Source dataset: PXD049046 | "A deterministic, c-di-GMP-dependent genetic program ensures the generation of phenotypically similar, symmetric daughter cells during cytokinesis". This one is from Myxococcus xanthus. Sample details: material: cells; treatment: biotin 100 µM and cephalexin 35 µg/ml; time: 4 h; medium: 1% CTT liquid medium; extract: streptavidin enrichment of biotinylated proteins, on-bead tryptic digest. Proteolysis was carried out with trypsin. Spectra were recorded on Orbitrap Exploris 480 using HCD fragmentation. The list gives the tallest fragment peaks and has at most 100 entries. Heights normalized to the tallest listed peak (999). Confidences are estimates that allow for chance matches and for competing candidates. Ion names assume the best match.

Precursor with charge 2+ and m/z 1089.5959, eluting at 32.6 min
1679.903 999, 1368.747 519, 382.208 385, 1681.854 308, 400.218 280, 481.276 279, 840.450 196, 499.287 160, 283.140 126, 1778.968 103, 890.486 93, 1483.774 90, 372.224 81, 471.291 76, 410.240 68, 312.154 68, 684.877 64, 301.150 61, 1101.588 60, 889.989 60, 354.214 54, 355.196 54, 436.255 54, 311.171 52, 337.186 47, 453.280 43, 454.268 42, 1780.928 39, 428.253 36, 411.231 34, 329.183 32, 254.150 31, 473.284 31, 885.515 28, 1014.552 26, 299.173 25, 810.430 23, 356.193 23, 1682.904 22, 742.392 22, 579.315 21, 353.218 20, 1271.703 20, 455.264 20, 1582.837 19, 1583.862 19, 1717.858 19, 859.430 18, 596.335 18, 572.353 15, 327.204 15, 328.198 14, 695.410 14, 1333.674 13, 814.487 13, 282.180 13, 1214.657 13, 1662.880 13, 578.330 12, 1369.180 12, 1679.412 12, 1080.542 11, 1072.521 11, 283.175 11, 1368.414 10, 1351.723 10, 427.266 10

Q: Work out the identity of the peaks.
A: 473.28 = y4 | 572.35 = y5 +V | 814.49 = y7 +EL | 885.52 = y8 +A | 1014.55 = y9 +E | 1101.59 = y10 +S | 1214.66 = y11 +L | 1271.70 = y12 +G | 1368.75 = y13 +P | 684.88 = y13++ | 1483.77 = y14 +D | 742.39 = y14++ | 1582.84 = y15 +V | 1679.90 = y16 +P | 840.45 = y16++ | 1778.97 = y17 +V | 889.99 = y17++ | 301.15 = b4 | 400.22 = b5 +V | 499.29 = b6 +V | 596.34 = b7 +P | 695.41 = b8 +V | 810.43 = b9 +D | 1351.72 = y13-NH3 | 1662.88 = y16-NH3 | 283.14 = b4-H2O | 382.21 = b5-H2O | 481.28 = b6-H2O | 578.33 = b7-H2O | 372.22 = a5 | 471.29 = a6 | 299.17 = internal-NIA | 312.15 = internal-PVD | 327.20 = internal-LVN | 329.18 = internal-GATV | 355.20 = internal-PGLS | 579.32 = internal-PVDPGL | 890.49 = y17++ isotope

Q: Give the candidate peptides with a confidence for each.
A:
  AGATVVPVDPGLSEAELVNIAR (confidence 0.99)

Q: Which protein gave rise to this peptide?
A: AMP-dependent synthetase (BHS09_07550, A0AAE6KR34), residues 638 to 659; number of other genes with the same peptide: 1.

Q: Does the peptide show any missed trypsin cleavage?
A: No.

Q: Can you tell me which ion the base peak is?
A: The peak at m/z 1679.903 comes from y16, that is, the last 16 residues (PVDPGLSEAELVNIAR), charge 1+.

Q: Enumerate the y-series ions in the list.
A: y4, y5, y7, y8, y9, y10, y11, y12, y13, y14, y15, y16 and y17.